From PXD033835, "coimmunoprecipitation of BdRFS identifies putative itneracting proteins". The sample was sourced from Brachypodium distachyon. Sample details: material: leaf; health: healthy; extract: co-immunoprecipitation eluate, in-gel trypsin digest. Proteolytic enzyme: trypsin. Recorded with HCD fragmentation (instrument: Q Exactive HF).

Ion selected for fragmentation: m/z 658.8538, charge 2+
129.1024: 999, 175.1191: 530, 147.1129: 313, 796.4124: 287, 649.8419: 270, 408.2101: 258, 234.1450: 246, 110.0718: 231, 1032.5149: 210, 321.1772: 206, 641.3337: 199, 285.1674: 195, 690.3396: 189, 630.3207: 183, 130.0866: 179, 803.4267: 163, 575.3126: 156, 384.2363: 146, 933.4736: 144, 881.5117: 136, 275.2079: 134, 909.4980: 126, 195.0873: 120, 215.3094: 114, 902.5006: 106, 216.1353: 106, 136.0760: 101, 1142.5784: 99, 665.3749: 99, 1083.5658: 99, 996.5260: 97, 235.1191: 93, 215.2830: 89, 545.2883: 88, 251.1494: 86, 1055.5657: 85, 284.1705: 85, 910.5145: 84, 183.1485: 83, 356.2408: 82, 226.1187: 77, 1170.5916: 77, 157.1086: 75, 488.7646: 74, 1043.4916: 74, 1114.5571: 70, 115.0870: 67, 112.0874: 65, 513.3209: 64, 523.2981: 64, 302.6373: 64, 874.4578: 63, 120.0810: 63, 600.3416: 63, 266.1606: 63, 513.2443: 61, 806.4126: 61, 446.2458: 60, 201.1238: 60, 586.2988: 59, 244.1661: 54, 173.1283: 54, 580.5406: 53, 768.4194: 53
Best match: RNLPPSMISSSK
ID confidence: very strong, 99%
Theoretical neutral mass: 1315.6918 Da | Explained intensity: 47% | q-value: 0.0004
Ion assignments:
imm R-NH3	112.0874
y(1)-H2O	129.1024
y(1)-NH3	130.0866
y(1)	147.1129
y(2)-H2O	216.1353
y(2)	234.1450
y(3)	321.1772
a(3)	356.2408
b(3)	384.2363
y(4)	408.2101
b(8)-H2O²⁺	446.2458
parent-H2O²⁺	649.8419
b(6)	665.3749
a(7)	768.4194
b(7)	796.4124
b(8)	909.4980
y(9)	933.4736
b(9)	996.5260
a(10)	1055.5657
b(10)	1083.5658
y(11)-H2O	1142.5784
b(11)	1170.5916